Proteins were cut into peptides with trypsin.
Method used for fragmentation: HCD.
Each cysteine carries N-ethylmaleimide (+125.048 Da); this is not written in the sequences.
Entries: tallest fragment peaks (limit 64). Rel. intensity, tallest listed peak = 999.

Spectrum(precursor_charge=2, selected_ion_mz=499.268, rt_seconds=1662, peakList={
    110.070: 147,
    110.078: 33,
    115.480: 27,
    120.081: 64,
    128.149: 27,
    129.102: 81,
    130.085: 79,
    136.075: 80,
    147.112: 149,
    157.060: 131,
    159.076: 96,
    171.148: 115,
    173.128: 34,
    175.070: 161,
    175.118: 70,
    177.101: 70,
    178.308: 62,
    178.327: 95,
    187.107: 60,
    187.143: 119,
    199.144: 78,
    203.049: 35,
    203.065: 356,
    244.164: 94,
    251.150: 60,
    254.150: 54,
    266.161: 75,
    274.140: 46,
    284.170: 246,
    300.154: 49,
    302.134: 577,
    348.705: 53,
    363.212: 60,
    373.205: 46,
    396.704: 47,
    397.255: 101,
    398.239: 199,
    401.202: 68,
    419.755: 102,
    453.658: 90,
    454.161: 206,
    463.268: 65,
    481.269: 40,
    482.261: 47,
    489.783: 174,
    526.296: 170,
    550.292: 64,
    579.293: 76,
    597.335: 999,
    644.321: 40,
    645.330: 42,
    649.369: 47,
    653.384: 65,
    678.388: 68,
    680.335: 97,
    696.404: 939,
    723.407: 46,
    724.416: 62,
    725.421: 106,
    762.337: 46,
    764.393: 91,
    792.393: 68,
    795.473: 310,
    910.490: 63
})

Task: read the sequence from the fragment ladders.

With a charge of 2+, the precursor at m/z 499.268 amounts to 996.521 Da as a neutral molecule.

y series (read from the C-terminus; start 19.018, water plus a proton):
y1 147.112: +128.094 = K
y2 284.170: +137.058 = H
y3 397.255: +113.085 = L/I
y4 526.296: +129.041 = a mass that would fit E
y5 597.335: +71.039 = A
y6 696.404: +99.069 = V
y7 795.473: +99.069 = V
y8 910.490: +115.017 = D
Mass difference, last y ion to MH+: 87.04 = S

b series, N-terminal end first, starting from the mass of a proton (1.007):
b2 203.065: +202.058 = a gap (could be A + M, or D + S, in either order)
b3 302.134: +99.069 = V
b4 401.202: +99.068 = V

That gives SDVVA[gap 129.041]LHK; these steps do not settle the rest. Mass does not tell L from I, so L stands for either.

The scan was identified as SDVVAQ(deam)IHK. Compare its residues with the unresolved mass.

Q(deam) accounts for the 129.041 gap (calc. 129.043).
Calculated mass 996.524 Da; observed 996.521 Da.

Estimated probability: 0.99
Interpreted peaks: 147.11 is y(1); 284.17 is y(2); 397.26 is y(3); 526.30 is y(4); 597.34 is y(5); 696.40 is y(6); 348.71 is y(6)^2; 795.47 is y(7); 398.24 is y(7)^2; 910.49 is y(8); 203.07 is b(2); 302.13 is b(3); 401.20 is b(4); 129.10 is y(1)-H2O; 130.09 is y(1)-NH3; 266.16 is y(2)-H2O; 175.07 is a(2); 274.14 is a(3); 373.21 is a(4); 171.15 is internal VV-CO; 199.14 is internal VV; 251.15 is internal IH; 300.15 is internal VAQ(deam); 110.07 is Imm-H